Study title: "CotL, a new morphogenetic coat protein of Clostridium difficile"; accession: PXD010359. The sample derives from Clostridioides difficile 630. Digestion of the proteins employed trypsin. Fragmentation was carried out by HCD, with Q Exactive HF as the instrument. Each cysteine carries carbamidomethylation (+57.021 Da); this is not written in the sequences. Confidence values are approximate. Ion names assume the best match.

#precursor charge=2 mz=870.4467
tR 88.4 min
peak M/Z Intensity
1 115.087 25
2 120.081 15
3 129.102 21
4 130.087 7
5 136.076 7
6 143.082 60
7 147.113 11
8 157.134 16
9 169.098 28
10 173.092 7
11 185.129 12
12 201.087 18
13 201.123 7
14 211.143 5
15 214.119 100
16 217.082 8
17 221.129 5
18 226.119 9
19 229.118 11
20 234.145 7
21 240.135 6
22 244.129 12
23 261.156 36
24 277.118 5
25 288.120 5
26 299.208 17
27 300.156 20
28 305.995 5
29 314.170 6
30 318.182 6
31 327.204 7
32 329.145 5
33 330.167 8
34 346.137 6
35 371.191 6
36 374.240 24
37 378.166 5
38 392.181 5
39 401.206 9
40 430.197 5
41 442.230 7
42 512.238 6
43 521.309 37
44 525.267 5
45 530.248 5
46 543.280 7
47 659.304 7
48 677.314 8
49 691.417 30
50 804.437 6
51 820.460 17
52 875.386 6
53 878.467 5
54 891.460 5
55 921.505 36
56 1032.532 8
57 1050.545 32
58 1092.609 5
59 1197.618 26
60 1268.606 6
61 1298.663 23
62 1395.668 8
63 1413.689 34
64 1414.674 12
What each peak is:
y1+: 147.113
y2+: 261.156
y3+: 374.240
y4+: 521.309
y6+: 691.417
y7+: 820.460
y8+: 921.505
y9+: 1050.545
y10+: 1197.618
y11+: 1298.663
y12+: 1413.689
b2+: 143.082
b3+: 214.119
b4+: 327.204
b5+: 442.230
b6+: 543.280
y1-H2O+: 129.102
y1-NH3+: 130.087
y2-NH3+: 244.129
y9-H2O+: 1032.532
y12-H2O+: 1395.668
b6-H2O+: 525.267
a2+: 115.087
a4+: 299.208
int(AL-CO): 157.134
int(AL): 185.129
int(LD-CO): 201.123
int(DT): 217.082
int(LD): 229.118
int(FE): 277.118
int(TEG): 288.120
int(ALD): 300.156
int(GLF): 318.182
int(LDT): 330.167
int(AALD): 371.191
int(TFE): 378.166
int(ALDT): 401.206
imm(F): 120.081
Candidates, best first: {"AAALDTFETEGLFLNK": 0.99}
PTMs: none
Molecular formula: C79H122N18O26
Monoisotopic mass: 1738.8778 Da
Precursor mass error: +0.6 ppm
Backbone bonds with an ion: 13 of 15
Order taken from the database: G11-L12